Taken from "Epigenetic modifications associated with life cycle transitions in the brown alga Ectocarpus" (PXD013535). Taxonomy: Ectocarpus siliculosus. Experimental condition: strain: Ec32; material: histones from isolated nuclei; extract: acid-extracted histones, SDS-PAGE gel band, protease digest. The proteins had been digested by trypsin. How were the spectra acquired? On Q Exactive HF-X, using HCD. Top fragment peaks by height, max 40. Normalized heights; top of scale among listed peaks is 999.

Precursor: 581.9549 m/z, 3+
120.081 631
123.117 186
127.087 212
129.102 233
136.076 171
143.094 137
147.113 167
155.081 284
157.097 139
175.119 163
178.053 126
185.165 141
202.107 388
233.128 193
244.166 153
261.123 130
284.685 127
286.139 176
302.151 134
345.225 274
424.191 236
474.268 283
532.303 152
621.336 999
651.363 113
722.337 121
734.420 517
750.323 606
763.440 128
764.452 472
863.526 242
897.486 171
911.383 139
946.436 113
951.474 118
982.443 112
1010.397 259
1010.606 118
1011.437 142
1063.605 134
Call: DM(ox)RPSFPYIFELGR [0.99]
Theoretical neutral mass: 1742.8450 Da
Error: -1.2 ppm
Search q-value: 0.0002
Organism: Ectocarpus siliculosus
Observed mass: 1742.843 Da
Order taken from the database: D1-F6, L12-G13
Assigned peaks: 120.081 -> imm F, 136.076 -> imm Y, 175.119 -> y1, 233.128 -> int PY-CO, 261.123 -> int PY, 345.225 -> y3, 424.191 -> b7^2, 474.268 -> y4, 621.336 -> y5, 734.420 -> y6, 750.323 -> b6, 897.486 -> y7